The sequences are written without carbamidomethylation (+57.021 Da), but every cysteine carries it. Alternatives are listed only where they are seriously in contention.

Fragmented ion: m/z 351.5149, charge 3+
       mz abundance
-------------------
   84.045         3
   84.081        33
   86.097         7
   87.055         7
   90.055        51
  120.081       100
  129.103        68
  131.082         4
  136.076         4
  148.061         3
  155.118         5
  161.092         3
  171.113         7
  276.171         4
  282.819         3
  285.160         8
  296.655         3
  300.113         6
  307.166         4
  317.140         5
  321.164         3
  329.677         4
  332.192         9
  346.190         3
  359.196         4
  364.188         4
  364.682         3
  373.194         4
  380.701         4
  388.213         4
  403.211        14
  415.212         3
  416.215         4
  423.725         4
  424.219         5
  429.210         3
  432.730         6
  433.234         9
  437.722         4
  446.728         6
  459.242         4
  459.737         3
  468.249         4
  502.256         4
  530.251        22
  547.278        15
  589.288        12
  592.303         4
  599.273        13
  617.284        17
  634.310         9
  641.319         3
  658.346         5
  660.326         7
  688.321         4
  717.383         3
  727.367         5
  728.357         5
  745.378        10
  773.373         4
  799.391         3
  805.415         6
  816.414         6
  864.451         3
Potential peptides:
1. FKCRVNSAA (prob. 99%)
Chemical formula: C44H73N15O13S | Calculated mass: 1051.5233 Da | Matched intensity: 44% | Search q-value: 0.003 | Residues whose order the peaks leave open: F1-K2, C3-R4
Explained peaks: y(1) = 90.055, y(2) = 161.092, b(2) = 276.171, b(4) = 592.303, b(4)++ = 296.655, b(5)++ = 346.190, b(6) = 805.415, b(6)++ = 403.211, b(7)++ = 446.728, b(7)-H2O++ = 437.722, int. CRVN = 530.251, immonium K-NH3 = 84.081, immonium N = 87.055, immonium F = 120.081

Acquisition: Sample origin: Homo sapiens. The sample: material: cell lysate affinity pull-down; extract: anti-HA pull-down. Peptides were generated by digestion with Glu-C. Peptides were fragmented with HCD and the spectra were recorded on Orbitrap Fusion Lumos.